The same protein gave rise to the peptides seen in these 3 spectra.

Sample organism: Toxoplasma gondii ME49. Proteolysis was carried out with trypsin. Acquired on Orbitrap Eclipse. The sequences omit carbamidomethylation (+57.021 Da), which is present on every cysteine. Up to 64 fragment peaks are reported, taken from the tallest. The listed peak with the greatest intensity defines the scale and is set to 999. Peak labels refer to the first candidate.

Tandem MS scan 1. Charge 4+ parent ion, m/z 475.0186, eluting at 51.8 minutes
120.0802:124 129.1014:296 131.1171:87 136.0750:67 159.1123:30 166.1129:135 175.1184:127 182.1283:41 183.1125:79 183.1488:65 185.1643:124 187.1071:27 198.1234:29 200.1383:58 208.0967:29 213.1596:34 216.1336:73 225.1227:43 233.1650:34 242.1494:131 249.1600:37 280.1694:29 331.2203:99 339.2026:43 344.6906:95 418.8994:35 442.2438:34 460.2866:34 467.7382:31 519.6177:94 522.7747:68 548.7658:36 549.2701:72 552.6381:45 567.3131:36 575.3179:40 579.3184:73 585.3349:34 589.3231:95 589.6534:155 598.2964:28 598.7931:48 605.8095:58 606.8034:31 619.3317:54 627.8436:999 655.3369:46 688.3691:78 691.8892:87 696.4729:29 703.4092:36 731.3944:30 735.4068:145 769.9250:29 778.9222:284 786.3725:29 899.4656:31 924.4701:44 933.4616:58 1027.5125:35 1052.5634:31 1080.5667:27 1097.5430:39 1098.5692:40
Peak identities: 159.1123 = internal-VS-CO, 166.1129 = y2^2+, 175.1184 = y1, 187.1071 = internal-VS, 198.1234 = internal-SK-H2O, 216.1336 = internal-SK, 225.1227 = b2-NH3, 242.1494 = b2, 280.1694 = y4^2+, 331.2203 = y2, 339.2026 = internal-PIQ, 344.6906 = y5^2+, 418.8994 = y10^3+, 519.6177 = y13^3+, 522.7747 = y8^2+, 552.6381 = y14^3+, 567.3131 = internal-PIQLD, 579.3184 = y9^2+, 619.3317 = y10-NH3^2+, 627.8436 = y10^2+, 688.3691 = y5, 691.8892 = y11^2+, 735.4068 = y12^2+, 769.9250 = y13-H2O^2+, 778.9222 = y13^2+, 786.3725 = y6-NH3, 899.4656 = y7-NH3, 1027.5125 = y8-NH3
Suggested sequence: IQVSSKPIQLDEIDRR (very strong, 99%)
Apparently also in the isolation window: LVLYDDKDTALR (3+, m/z 474.59): 213.1596 = b2, 460.2866 = y4, 575.3179 = y5, 703.4092 = y6, 933.4616 = y8

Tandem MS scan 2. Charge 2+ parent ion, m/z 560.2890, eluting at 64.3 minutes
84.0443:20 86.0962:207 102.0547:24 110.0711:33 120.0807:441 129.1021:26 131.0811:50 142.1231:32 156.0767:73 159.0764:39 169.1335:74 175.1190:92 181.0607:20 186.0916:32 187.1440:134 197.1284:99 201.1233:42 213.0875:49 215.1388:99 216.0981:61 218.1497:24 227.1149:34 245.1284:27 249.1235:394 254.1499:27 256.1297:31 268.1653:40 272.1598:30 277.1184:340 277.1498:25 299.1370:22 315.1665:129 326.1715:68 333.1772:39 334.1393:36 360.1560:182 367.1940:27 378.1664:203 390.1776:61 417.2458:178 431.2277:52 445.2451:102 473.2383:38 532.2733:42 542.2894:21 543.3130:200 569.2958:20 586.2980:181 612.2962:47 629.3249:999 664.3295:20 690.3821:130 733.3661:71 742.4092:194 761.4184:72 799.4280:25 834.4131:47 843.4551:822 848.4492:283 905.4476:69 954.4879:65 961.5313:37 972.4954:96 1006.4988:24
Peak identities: 84.0443 = Imm-E-H2O, 86.0962 = Imm-L/I, 102.0547 = Imm-E, 120.0807 = Imm-F, 175.1190 = y1, 187.1440 = internal-TL-CO, 197.1284 = internal-TL-H2O, 213.0875 = internal-PD, 215.1388 = internal-TL, 249.1235 = a2, 277.1184 = b2, 315.1665 = y5^2+, 326.1715 = internal-LPD, 360.1560 = b3-H2O, 378.1664 = b3, 417.2458 = y3, 473.2383 = b4-H2O, 532.2733 = y4, 612.2962 = y5-NH3, 629.3249 = y5, 742.4092 = y6, 843.4551 = y7, 954.4879 = y8-H2O, 972.4954 = y8
Suggested sequence: FETLPDLER (very strong, 99%)

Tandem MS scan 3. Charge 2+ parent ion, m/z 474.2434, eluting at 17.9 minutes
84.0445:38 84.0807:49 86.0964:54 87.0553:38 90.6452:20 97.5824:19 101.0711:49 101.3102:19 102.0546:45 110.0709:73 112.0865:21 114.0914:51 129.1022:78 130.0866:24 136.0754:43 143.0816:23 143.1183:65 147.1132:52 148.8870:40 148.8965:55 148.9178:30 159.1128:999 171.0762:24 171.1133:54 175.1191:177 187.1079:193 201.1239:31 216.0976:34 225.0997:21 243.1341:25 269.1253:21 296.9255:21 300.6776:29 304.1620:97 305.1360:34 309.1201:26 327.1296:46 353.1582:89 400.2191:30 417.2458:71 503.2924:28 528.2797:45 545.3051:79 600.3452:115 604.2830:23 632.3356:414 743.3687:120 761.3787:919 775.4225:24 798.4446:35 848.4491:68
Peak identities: 84.0445 = Imm-E-H2O, 86.0964 = Imm-L/I, 101.0711 = Imm-Q, 102.0546 = Imm-E, 112.0865 = Imm-R-NH3, 159.1128 = a2, 175.1191 = y1, 187.1079 = b2, 216.0976 = internal-SQ, 243.1341 = internal-IE, 304.1620 = y2, 400.2191 = y3-NH3, 417.2458 = y3, 528.2797 = y4-NH3, 545.3051 = y4, 632.3356 = y5, 743.3687 = y6-H2O, 761.3787 = y6
Suggested sequence: SVESQIER (very strong, 99%)

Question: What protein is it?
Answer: ClpB, putative (TGME49_275690, S8FDW1).

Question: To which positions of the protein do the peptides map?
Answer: IQVSSKPIQLDEIDRR (552-567), SVESQIER (597-604), FETLPDLER (657-665).

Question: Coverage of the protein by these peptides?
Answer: A total of 33 of 1022 residues (3%).